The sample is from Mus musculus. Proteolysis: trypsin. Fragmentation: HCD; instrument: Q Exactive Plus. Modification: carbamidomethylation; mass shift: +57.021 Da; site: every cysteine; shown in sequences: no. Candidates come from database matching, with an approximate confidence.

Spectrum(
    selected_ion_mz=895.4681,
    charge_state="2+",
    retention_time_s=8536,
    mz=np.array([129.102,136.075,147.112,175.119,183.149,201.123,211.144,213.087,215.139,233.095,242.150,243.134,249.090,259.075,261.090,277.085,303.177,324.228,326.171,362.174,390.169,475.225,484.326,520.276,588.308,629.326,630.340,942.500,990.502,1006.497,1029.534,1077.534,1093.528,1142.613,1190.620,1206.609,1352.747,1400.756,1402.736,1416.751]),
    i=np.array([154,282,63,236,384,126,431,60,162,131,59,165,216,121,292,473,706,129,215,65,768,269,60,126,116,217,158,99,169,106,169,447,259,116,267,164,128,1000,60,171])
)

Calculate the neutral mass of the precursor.
It comes to 1788.922 Da, via (m/z − 1.00728) × 2.

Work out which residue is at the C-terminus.
R (arginine).

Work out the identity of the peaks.
175.119 = y1 +R | 303.177 = y2 +Q | 475.225 = y4 +GD | 588.308 = y5 +I | 990.502 = y9 | 1077.534 = y10 +S | 1190.620 = y11 +I | 1400.756 = y13 +PI | 277.085 = b2 +M(+15.99)E | 390.169 = b3 +L | 213.087 = b2-CH4SO | 259.075 = b2-H2O | 326.171 = b3-CH4SO | 249.090 = a2 | 362.174 = a3 | 183.149 = int. LP-CO | 201.123 = int. IS | 211.144 = int. LP | 215.139 = int. EL-CO | 243.134 = int. EL | 324.228 = int. LPI

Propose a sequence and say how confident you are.
M(+15.99)ELPIISSAMLIGDQR
Probability correct: 0.90

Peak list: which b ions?
b2 and b3.

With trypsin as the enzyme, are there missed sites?
No missed cleavages.

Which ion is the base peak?
You are looking at y13 at m/z 1400.756, which corresponds to the last 13 residues (PIISSAMLIGDQR), charge 1+.

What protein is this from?
Long-chain-fatty-acid--CoA ligase ACSBG1 (Acsbg1, Q99PU5), residues 586 to 601.